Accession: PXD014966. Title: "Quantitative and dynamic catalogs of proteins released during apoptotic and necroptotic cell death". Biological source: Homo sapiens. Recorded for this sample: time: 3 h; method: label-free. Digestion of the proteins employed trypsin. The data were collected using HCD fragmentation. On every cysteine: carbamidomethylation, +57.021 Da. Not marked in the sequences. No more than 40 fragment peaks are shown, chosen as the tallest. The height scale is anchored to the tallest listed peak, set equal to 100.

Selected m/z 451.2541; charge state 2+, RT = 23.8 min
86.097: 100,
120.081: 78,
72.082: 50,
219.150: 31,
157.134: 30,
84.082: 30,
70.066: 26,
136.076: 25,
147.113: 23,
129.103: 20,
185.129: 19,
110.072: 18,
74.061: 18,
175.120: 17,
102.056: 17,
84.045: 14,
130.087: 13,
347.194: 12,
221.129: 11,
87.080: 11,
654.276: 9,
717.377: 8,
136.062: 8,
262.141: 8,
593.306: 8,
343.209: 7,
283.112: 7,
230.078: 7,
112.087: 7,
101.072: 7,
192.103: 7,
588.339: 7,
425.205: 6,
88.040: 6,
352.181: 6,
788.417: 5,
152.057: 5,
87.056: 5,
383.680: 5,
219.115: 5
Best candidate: LAEAAVAEK (confidence 0.98)
Mods: none
Calculated mass: 900.4916 Da
Precursor mass error: +2.2 ppm
Bonds covered: 5 of 8
Protein match: Integrator complex subunit 1 (INTS1, Q8N201)
Position in protein: 92-100
Organism: Homo sapiens
Precursor neutral mass: 900.494 Da
Annotation: 72.082 (V immonium) | 84.045 (E-H2O immonium) | 84.082 (K-NH3 immonium) | 86.097 (L/I immonium) | 102.056 (E immonium) | 129.103 (y1-H2O) | 130.087 (y1-NH3) | 147.113 (y1) | 157.134 (a2) | 185.129 (b2) | 347.194 (y3) | 588.339 (y6) | 717.377 (y7) | 788.417 (y8)